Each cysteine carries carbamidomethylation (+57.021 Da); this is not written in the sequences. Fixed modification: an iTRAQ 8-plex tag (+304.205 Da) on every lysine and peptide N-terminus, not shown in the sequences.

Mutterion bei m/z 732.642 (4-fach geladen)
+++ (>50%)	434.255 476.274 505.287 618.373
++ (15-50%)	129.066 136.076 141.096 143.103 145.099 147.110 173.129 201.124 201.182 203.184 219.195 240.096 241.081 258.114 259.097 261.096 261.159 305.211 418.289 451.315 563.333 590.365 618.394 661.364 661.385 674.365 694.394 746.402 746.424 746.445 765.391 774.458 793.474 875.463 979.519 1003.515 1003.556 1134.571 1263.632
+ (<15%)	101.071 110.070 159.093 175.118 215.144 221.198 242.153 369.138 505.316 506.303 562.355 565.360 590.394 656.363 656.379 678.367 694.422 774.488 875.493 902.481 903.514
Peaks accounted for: 565.360 -> y2 +KN | 694.394 -> y3 +E | 793.474 -> y4 +V | 434.255 -> b1 +E | 505.287 -> b2 +A | 618.373 -> b3 +I | 746.445 -> b4 +Q | 875.463 -> b5 +E | 1003.556 -> b6 +Q | 1134.571 -> b7 +M | 1263.632 -> b8 +E | 903.514 -> y5-H2O | 101.071 -> imm Q | 305.211 -> intact tag
What it could be:
* EAIQEQMEIFLLQEQVEKN 99%
Mods: only the fixed ones | Theoretical neutral mass: 2926.5571 Da | Bonds covered: 11 of 18 | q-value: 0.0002 | Measured neutral mass: 2926.539 Da

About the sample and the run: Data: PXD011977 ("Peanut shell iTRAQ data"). The sample was obtained from Arachis hypogaea. Sample details: run type: fraction series; material: shell; extract: high-pH reversed-phase peptide fraction; itraq channels: mixed treatment conditions. The digest was prepared with trypsin. Analysis was carried out on TripleTOF 5600.